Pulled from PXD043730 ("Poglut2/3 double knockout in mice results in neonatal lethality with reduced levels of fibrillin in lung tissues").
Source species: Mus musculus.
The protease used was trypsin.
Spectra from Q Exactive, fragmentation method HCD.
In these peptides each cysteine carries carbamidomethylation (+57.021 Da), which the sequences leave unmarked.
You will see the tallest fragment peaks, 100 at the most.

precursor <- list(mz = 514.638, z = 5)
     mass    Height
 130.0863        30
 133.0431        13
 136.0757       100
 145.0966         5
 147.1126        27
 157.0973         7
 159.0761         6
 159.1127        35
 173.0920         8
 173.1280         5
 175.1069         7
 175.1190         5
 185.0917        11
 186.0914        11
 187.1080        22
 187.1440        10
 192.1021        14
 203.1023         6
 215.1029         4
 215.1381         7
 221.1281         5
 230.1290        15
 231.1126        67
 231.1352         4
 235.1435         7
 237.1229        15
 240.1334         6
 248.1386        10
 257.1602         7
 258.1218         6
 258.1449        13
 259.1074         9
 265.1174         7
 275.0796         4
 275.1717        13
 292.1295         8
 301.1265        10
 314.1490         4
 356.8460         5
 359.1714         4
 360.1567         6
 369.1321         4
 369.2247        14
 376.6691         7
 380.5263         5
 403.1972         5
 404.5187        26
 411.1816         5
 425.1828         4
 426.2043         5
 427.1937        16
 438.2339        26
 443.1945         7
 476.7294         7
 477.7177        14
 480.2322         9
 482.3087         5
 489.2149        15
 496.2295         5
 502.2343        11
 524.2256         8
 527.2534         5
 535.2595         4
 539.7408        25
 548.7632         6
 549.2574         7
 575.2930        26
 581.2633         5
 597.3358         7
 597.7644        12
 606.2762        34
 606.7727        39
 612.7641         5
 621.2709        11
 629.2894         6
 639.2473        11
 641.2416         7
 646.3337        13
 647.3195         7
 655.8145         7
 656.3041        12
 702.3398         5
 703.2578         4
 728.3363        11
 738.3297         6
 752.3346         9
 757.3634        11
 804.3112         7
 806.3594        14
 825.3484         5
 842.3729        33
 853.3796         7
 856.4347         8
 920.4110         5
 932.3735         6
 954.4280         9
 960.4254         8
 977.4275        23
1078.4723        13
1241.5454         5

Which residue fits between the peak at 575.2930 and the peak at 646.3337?
The spacing comes out at 71.0407. That corresponds to alanine (A), residue mass 71.0371.

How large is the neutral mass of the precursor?
The neutral mass is 2568.154 Da, from (m/z − 1.00728) × 5.

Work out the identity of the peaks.
147.1126 y(1)+ | 275.1717 y(2)+ | 438.2339 y(3)+ | 575.2930 y(4)+ | 646.3337 y(5)+ | 806.3594 y(6)+ | 920.4110 y(7)+ | 977.4275 y(8)+ | 489.2149 y(8)++ | 1078.4723 y(9)+ | 539.7408 y(9)++ | 360.1567 y(9)+++ | 1241.5454 y(10)+ | 621.2709 y(10)++ | 130.0863 y(1)-NH3+ | 257.1602 y(2)-H2O+ | 258.1449 y(2)-NH3+ | 612.7641 y(10)-NH3++ | 258.1218 b(2)-H2O+ | 259.1074 b(2)-NH3+ | 359.1714 b(3)-H2O+ | 480.2322 b(8)-H2O++ | 548.7632 b(9)-H2O++ | 549.2574 b(9)-NH3++ | 606.2762 b(10)-H2O++ | 606.7727 b(10)-NH3++ | 655.8145 b(11)-H2O++ | 656.3041 b(11)-NH3++ | 248.1386 a(2)+ | 159.0761 int(TG) | 175.1069 int(TT-CO) | 185.0917 int(TT-H2O) | 187.1080 int(DV-CO) | 187.1440 int(TL-CO) | 203.1023 int(TT) | 215.1029 int(DV) | 215.1381 int(TL) | 237.1229 int(YT-CO) | 265.1174 int(YT) | 275.0796 int(NC) | 292.1295 int(YQ) | 301.1265 int(HY) | 369.1321 int(CAH) | 133.0431 immonium C(cam) | 136.0757 immonium Y

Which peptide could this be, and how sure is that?
QFTTLDRDHDVYTGNCAHYQK (99%)

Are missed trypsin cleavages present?
1 missed, following R7.